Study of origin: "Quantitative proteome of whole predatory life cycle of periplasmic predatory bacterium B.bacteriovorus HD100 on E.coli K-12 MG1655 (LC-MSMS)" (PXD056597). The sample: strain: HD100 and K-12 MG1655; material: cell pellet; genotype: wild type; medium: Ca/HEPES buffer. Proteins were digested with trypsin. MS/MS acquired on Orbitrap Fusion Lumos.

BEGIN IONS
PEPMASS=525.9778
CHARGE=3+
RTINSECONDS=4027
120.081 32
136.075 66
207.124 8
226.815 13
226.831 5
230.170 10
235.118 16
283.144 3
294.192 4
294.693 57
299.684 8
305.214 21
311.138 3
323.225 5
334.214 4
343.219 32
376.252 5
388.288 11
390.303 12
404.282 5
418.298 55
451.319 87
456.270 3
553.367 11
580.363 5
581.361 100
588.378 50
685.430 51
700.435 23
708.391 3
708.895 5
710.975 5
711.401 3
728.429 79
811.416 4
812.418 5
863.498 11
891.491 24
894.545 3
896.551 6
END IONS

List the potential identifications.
{"(+304.21)-LYFYPHK(+304.21)": "98%"}

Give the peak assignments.
- imm F, 120.08
- imm Y, 136.08
- internal-PH-CO, 207.12
- internal-PH, 235.12
- internal-YF-CO, 283.14
- y2^2, 294.69
- tag ion, 305.21
- internal-YF, 311.14
- y3^2, 343.22
- a1, 390.30
- b1, 418.30
- y1, 451.32
- a2, 553.37
- b2, 581.36
- y2, 588.38
- y3, 685.43
- a3, 700.44
- b3, 728.43
- a4, 863.50
- b4, 891.49

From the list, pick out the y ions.
y1, y2 and y3.

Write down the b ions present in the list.
b1, b2, b3 and b4.

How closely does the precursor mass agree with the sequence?
The m/z calculates to 525.9775, so the error is +0.6 ppm.